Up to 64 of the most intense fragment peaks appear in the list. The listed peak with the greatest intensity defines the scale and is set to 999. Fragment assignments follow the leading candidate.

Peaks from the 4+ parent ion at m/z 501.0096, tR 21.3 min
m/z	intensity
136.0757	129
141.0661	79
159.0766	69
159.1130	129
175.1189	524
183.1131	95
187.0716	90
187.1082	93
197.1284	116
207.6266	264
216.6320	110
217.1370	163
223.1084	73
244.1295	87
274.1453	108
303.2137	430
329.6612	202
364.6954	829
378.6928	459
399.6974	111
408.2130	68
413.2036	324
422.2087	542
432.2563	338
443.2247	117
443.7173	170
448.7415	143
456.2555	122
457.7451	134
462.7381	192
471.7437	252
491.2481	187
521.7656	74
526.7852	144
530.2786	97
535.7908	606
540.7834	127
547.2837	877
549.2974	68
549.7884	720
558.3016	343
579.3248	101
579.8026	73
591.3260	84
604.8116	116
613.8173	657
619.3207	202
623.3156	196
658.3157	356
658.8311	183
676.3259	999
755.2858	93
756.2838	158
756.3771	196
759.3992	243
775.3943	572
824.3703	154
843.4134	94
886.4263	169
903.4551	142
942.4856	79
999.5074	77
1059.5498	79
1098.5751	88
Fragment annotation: 175.1189 (y1), 303.2137 (y2), 432.2563 (y3), 216.6320 (y3++), 547.2837 (y4), 274.1453 (y4++), 676.3259 (y5), 775.3943 (y6), 903.4551 (y7), 1059.5498 (y9), 530.2786 (y9++), 456.2555 (b4), 619.3207 (b5), 756.3771 (b6), 378.6928 (b6++), 843.4134 (b7), 422.2087 (b7++), 942.4856 (b8), 471.7437 (b8++), 999.5074 (b9), 1098.5751 (b10), 549.7884 (b10++), 613.8173 (b11++), 207.6266 (y3-H2O++), 658.3157 (y5-H2O), 329.6612 (y5-H2O++), 886.4263 (y7-NH3), 443.2247 (y7-H2O++), 443.7173 (y7-NH3++), 521.7656 (y9-NH3++), 413.2036 (b7-H2O++), 462.7381 (b8-H2O++), 491.2481 (b9-H2O++), 540.7834 (b10-H2O++), 604.8116 (b11-H2O++), 591.3260 (a5), 159.1130 (int. SV-CO), 187.1082 (int. SV), 244.1295 (int. SVG), 136.0757 (Imm-Y)
ID: GLREYHSVGVQVEDEKR
Estimated probability: 0.99
PTMs: none
Mass error: +0.9 ppm
Bond coverage: 13 of 16
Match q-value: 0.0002
Protein match: Disks large-associated protein 2 (Dlgap2, Q8BJ42)
Location: 751-767
Species: Mus musculus
Measured neutral mass: 2000.009 Da

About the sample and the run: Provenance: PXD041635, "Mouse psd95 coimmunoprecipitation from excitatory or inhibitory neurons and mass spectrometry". The sample analysed here came from Mus musculus. Conditions of this sample: genotype: PSD95-GFP knock-in, Cre in vGAT inhibitory neurons; neuron type: inhibitory; extract: GFP nanobody pull-down of PSD95 complexes. Cleaved with trypsin. The instrument was LTQ, and the fragmentation method was HCD.